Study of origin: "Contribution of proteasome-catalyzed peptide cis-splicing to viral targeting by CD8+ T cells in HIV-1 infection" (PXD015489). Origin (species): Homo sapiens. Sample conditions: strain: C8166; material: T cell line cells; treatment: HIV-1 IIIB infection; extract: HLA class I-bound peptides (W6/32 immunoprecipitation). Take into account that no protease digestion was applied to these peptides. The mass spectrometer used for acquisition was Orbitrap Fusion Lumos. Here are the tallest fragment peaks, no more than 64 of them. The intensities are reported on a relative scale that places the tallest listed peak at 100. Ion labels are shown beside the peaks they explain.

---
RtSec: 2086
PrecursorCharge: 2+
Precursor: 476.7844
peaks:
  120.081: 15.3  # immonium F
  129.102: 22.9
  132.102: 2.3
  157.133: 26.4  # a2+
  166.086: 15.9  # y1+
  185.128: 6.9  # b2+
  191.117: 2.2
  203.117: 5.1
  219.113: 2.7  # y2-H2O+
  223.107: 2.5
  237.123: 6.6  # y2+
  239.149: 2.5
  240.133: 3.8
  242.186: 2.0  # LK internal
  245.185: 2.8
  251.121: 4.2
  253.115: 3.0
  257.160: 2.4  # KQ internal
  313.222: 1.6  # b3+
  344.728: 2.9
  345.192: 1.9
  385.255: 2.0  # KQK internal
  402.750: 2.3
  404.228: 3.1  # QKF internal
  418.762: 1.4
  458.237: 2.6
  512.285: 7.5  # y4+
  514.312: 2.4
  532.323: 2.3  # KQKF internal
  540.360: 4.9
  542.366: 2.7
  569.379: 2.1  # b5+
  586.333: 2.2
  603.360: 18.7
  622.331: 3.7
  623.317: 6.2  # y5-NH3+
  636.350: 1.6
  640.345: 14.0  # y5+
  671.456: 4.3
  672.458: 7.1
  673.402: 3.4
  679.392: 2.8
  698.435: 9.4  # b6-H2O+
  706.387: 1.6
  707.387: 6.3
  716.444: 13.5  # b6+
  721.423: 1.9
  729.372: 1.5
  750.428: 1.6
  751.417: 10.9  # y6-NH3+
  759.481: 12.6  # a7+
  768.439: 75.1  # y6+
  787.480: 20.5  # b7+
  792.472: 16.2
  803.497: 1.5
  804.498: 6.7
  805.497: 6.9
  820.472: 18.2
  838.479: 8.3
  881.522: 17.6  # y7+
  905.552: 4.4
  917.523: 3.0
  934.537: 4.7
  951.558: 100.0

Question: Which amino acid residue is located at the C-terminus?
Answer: Phenylalanine (F).

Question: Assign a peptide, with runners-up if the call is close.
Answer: ALKQKFAF 99%

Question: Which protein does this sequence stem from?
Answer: Mitochondrial fission regulator 2 (MTFR2, Q6P444), residues 316 to 323.